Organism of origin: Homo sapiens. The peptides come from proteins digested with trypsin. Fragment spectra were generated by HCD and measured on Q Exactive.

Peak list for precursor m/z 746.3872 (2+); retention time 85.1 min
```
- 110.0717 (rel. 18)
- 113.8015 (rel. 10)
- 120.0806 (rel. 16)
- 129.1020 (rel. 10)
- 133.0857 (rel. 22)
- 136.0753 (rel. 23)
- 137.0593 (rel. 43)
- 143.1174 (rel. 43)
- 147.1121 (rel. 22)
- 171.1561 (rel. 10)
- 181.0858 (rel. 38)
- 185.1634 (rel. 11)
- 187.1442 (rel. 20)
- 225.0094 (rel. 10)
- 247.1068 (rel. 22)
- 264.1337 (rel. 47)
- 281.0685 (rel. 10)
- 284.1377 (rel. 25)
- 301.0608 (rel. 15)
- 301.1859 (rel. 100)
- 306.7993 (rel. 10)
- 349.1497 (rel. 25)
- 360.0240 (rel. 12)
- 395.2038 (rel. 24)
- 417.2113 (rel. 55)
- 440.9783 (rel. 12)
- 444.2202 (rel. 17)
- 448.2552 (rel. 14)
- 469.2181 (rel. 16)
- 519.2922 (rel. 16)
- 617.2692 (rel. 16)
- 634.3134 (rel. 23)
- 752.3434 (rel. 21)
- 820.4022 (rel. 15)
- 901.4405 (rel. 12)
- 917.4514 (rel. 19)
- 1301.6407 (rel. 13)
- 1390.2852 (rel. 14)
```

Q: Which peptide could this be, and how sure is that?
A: QYGIIPWN(+0.98)AFPGK
Confidence in the match: near certain

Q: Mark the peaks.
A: y3 = 301.1859 | a2 = 264.1337 | b3 = 349.1497 | Imm-Y = 136.0753 | y6 = 634.3134 | y1 = 147.1121 | y8 = 917.4514 | b4-H2O = 444.2202 | Imm-F = 120.0806 | int(PWN(+0.98)AF) = 617.2692 | y5 = 519.2922 | y7 = 820.4022 | y4 = 448.2552 | y1-H2O = 129.1020

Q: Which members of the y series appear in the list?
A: y1, y3, y4, y5, y6, y7 and y8.